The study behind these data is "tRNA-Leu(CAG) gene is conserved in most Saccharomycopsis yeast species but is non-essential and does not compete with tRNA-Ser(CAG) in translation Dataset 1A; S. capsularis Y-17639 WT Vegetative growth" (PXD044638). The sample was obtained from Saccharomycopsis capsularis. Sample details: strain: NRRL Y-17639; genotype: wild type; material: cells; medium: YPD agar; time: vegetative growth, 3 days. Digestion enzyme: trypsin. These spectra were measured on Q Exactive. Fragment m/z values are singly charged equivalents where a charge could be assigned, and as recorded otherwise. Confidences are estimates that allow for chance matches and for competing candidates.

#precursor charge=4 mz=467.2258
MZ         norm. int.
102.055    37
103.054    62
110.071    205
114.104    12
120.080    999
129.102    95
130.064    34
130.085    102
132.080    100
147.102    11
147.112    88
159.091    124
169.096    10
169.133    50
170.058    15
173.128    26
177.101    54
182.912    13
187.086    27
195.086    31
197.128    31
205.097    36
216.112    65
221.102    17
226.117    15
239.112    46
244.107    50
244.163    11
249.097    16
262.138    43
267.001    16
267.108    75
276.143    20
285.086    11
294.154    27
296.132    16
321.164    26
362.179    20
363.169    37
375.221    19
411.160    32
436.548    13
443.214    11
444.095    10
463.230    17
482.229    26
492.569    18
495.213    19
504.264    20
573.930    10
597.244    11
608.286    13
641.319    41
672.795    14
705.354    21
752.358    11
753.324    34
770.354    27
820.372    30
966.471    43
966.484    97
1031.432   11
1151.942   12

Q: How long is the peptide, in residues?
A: 16 amino acid residues.

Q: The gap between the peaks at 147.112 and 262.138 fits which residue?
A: The spacing of 115.026 matches aspartate (D), whose residue mass is 115.027.

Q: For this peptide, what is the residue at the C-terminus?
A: That is lysine (K).

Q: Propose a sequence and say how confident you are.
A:
#1 FGWDTHGVPVEHEIDK (almost certain, 99%)

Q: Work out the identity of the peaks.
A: 102.055 [immonium E] | 110.071 [immonium H] | 120.080 [immonium F] | 129.102 [y1-H2O] | 130.085 [y1-NH3] | 147.112 [y1] | 159.091 [immonium W] | 169.133 [VP-CO internal] | 177.101 [a2] | 187.086 [b2-H2O] | 195.086 [HG internal] | 197.128 [VP internal] | 205.097 [b2] | 216.112 [GW-CO internal] | 221.102 [TH-H2O internal] | 239.112 [TH internal] | 244.107 [GW internal] | 249.097 [EH-H2O internal] | 262.138 [y2] | 267.108 [EH internal] | 294.154 [HGV internal] | 296.132 [THG internal] | 321.164 [y5²⁺] | 375.221 [y3] | 411.160 [DTHG internal] | 463.230 [PVEH internal] | 492.569 [y13³⁺] | 495.213 [VEHE internal] | 504.264 [y4] | 573.930 [b15³⁺] | 641.319 [y5] | 705.354 [PVEHEI internal] | 752.358 [y6-H2O] | 770.354 [y6] | 966.484 [y8]

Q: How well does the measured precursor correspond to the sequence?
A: theoretical_mz=467.2259; error=-0.2 ppm.

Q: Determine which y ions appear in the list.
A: y1, y2, y3, y4, y5, y6, y8 and y13.

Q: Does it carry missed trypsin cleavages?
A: No.

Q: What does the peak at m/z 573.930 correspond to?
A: m/z 573.930 corresponds to b15³⁺, i.e. the first 15 residues (FGWDTHGVPVEHEID), charge 3+.